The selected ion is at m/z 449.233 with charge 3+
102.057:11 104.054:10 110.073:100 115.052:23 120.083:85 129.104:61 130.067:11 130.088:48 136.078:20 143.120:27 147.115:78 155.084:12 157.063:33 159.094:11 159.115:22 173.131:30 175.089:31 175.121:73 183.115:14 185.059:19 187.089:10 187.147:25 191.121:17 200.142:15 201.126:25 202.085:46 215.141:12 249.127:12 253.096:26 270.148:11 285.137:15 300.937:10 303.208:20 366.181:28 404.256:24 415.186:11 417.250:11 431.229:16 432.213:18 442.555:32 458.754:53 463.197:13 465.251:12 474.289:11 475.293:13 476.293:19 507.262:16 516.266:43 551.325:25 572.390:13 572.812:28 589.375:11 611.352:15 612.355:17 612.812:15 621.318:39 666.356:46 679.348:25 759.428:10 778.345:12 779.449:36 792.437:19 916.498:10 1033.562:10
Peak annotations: 147.12 is y1, 303.21 is y3, 404.26 is y4, 551.33 is y5, 666.36 is y6, 916.50 is y8, 458.75 is y8++, 516.27 is y9++, 572.81 is y10++, 202.09 is b2, 129.10 is y1-H2O, 130.09 is y1-NH3, 507.26 is y9-H2O++, 621.32 is y11-NH3++, 185.06 is b2-NH3, 778.35 is b7-NH3, 249.13 is internal FT, 253.10 is internal DH, 366.18 is internal IDH, 110.07 is immonium H, 120.08 is immonium F
Candidate: SNIDHIDFTGVK
Assignment confidence: 0.90
Modifications: none; Elemental formula: C59H92N16O20; Calculated monoisotopic mass: 1344.6674 Da; Intensity explained: 51%; Bonds covered: 8 of 11; Neutral mass: 1344.677 Da; Order not fixed by the main ion series: S1-N2, H5-I6, G10-V11

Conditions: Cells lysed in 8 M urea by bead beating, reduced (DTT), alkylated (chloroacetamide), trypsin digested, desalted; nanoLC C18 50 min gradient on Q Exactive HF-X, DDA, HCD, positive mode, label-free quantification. Sample details: material: bacterial cells; medium: meat simulation medium; time: exponential growth phase. The digest was prepared with trypsin. The measurements used Q Exactive HF-X as the mass spectrometer and HCD for fragmentation.